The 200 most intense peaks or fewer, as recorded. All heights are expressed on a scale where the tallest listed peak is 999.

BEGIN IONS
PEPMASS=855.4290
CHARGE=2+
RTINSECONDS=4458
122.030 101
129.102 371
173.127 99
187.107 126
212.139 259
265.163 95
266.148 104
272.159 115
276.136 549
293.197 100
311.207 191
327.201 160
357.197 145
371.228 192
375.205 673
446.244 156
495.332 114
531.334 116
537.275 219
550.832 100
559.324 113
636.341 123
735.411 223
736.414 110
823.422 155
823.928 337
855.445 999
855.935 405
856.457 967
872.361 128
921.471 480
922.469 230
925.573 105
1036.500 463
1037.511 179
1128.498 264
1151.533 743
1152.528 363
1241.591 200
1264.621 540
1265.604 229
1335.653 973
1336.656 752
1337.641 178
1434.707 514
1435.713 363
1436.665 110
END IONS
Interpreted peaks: 537.28 = y5, 636.34 = y6 +V, 735.41 = y7 +V, 921.47 = y9 +GE, 1036.50 = y10 +D, 1151.53 = y11 +D, 1264.62 = y12 +L, 1335.65 = y13 +A, 1434.71 = y14 +V, 276.14 = b2 +M(+15.99)K, 375.21 = b3 +V, 446.24 = b4 +A, 559.32 = b5 +L, 212.14 = b2-CH4SO, 311.21 = b3-CH4SO, 357.20 = b3-H2O, 823.42 = p-CH4SO++, 736.41 = y7 isotope, 922.47 = y9 isotope, 1037.51 = y10 isotope, 1152.53 = y11 isotope, 1336.66 = y13 isotope, 1435.71 = y14 isotope
Top candidate: M(+15.99)KVALDDGEVVGFSAR - confident
Chemical formula: C73H120N20O25S
Monoisotopic mass: 1708.8454 Da
Backbone bonds with an ion: 9 of 15
Protein match: Spore membrane component (BATR1942_09340, A0ABM5LYI6)
Position in protein: 346-361
Protein's organism: Bacillus atrophaeus

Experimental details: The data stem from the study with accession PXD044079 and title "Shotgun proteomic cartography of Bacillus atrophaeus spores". The biological source of the sample is Bacillus atrophaeus ATCC 9372. Sample details: strain: ATCC 9372; material: spores; extract: SDS-PAGE single band, trypsin digest. Digestion of the proteins employed trypsin. MS instrument: Q Exactive HF.